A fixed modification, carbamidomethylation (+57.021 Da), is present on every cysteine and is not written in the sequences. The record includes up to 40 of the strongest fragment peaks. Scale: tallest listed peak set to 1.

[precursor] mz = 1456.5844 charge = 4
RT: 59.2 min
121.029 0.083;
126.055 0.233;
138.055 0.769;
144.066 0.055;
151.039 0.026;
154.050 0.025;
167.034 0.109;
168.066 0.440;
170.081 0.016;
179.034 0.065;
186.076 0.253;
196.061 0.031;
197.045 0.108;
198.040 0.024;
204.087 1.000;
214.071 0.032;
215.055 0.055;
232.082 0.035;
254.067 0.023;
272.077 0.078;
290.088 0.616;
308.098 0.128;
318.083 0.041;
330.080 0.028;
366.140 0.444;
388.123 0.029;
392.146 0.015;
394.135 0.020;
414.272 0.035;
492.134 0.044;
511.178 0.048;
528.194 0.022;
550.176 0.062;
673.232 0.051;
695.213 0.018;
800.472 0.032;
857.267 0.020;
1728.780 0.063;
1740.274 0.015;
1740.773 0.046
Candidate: none found
Neutral mass: 5822.308 Da

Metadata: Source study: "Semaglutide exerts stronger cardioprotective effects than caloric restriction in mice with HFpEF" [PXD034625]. This sample is of Mus musculus origin. Proteins from plasma digested with trypsin, peptides fractionated offline (Dionex Ultimate 3000), separated by Easy-nLC 1200 and measured on Orbitrap Exploris 480 or Q Exactive HF; DDA library runs, DIA for samples. The sample: material: blood plasma. For digestion, trypsin was used. The data were collected using HCD fragmentation.